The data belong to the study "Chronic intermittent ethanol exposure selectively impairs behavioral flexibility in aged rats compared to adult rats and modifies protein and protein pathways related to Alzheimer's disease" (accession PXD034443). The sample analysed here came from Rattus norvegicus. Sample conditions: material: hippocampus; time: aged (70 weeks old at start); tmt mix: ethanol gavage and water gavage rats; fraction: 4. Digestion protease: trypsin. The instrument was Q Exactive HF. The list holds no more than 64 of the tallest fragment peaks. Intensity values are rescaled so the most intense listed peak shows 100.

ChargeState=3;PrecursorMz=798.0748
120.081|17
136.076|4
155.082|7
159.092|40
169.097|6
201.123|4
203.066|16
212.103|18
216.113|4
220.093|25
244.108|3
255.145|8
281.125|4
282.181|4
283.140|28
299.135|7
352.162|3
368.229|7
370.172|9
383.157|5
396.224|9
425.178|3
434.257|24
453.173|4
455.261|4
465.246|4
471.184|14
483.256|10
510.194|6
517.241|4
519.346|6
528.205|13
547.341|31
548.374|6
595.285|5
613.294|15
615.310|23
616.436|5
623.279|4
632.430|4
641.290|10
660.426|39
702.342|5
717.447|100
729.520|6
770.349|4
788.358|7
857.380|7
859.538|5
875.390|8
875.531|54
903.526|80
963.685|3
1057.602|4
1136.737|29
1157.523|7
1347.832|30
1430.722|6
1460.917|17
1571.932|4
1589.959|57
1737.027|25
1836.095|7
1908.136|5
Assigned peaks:
mz,ion
220.093,y2 +SN
615.310,y7
702.342,y8 +S
434.257,b1 +[TMTpro]-E
547.341,b2 +I
660.426,b3 +I
717.447,b4 +G
903.526,b5 +W
1057.602,b7 +PG
1430.722,b12
203.066,y2-NH3
519.346,a2
632.430,a3
875.531,a5
155.082,int. PG
201.123,int. IS
212.103,int. PGG
216.113,int. GW-CO
244.108,int. GW
283.140,int. PGGA
299.135,int. PGGS
396.224,int. PGGAI
471.184,int. PGGSGD
483.256,int. PGGAIS
120.081,imm(F)
159.092,imm(W)
Candidate: [TMTpro]-EIIGWPGGSGDGIFSPGGAISN 0.90
Elemental formula: C101[13C]7H163N25[15N]2O34 | Error: -0.2 ppm | Explained intensity: 62% | Backbone bonds with an ion: 10 of 21 | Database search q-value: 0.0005 | From protein: Glutamate decarboxylase 2 (Gad2, Q05683) | Location: 226-247 | Precursor neutral mass: 2391.203 Da | Termini: one end was not made by the enzyme | Residues the ladder does not order: P6-G7, G8-G12, I13-F14, P16-I20, S21-N22